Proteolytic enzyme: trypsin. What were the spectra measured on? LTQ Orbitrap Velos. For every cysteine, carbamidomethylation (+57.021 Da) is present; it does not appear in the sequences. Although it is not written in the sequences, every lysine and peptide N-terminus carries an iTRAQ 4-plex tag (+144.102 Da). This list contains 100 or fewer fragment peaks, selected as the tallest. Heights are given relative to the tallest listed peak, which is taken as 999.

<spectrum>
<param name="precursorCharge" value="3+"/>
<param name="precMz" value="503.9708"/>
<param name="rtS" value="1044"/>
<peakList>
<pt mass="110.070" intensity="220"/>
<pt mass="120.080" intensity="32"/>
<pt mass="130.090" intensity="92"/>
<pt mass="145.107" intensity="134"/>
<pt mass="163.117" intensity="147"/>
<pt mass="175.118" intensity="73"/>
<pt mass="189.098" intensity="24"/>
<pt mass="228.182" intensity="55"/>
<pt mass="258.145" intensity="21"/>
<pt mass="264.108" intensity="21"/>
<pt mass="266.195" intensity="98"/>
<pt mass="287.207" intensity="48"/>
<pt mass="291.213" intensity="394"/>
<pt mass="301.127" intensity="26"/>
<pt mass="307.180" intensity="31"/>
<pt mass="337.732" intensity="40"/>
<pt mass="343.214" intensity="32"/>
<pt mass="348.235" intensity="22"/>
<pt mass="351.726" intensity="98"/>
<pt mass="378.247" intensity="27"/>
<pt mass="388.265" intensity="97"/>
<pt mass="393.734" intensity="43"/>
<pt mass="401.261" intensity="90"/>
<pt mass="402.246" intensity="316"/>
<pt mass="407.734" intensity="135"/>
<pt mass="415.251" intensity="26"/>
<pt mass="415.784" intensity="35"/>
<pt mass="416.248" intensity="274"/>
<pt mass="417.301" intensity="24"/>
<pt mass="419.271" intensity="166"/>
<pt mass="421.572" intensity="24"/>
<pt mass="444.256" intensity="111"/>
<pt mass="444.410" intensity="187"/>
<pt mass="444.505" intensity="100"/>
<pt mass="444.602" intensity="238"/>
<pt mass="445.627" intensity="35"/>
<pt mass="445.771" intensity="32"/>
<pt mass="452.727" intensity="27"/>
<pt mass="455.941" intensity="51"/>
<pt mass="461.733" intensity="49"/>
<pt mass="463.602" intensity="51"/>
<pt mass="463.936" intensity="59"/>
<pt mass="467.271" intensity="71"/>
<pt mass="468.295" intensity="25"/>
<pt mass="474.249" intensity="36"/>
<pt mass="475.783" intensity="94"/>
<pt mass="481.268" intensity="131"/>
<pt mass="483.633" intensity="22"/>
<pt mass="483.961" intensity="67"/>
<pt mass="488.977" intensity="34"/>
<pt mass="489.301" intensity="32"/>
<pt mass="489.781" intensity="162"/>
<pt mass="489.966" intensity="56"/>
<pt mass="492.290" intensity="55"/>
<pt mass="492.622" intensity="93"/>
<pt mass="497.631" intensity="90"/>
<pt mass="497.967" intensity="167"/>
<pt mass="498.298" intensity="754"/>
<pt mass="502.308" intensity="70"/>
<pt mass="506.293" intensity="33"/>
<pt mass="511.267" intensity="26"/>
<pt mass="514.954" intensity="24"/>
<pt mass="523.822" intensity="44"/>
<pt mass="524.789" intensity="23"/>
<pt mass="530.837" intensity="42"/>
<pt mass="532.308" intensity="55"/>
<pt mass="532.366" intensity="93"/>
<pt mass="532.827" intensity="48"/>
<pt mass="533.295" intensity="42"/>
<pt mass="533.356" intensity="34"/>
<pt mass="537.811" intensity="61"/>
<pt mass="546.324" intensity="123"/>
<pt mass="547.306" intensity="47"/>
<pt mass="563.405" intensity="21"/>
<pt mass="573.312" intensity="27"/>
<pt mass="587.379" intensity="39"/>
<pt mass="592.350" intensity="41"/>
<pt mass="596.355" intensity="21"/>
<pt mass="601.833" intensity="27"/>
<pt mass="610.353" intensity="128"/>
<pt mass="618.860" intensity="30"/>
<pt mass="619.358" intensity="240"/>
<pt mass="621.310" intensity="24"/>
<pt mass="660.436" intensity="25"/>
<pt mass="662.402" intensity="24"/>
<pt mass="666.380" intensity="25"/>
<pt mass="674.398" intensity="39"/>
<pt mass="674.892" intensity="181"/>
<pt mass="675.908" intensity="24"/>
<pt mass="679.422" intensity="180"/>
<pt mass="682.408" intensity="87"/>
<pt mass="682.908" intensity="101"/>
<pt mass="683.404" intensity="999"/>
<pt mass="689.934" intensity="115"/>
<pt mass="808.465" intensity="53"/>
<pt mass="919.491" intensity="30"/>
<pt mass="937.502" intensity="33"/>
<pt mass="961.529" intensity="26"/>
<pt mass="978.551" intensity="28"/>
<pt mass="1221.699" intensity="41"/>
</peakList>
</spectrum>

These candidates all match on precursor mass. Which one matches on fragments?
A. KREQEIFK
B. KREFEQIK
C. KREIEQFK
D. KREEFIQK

Choice D (KREEFIQK). Ion matches (b and y): 8 for A, 11 for B, 8 for C and 14 for D.

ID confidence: 0.90
Annotated peaks: y1 at 291.213 | y2 at 419.271 | y4 at 679.422 | y5 at 808.465 | y6 at 937.502 | y7(2+) at 547.306 | b1 at 417.301 | b2(2+) at 287.207 | b3(2+) at 351.726 | b4(2+) at 416.248 | b5 at 978.551 | b5(2+) at 489.781 | b6(2+) at 546.324 | b7(2+) at 610.353 | y2-H2O at 401.261 | y2-NH3 at 402.246 | y4-NH3 at 662.402 | y6-H2O at 919.491 | b3-NH3(2+) at 343.214 | b4-NH3(2+) at 407.734 | b5-NH3 at 961.529 | b5-NH3(2+) at 481.268 | b6-NH3(2+) at 537.811 | b7-NH3(2+) at 601.833 | precursor-H2O(3+) at 497.967 | precursor-NH3(3+) at 498.298 | F immonium at 120.080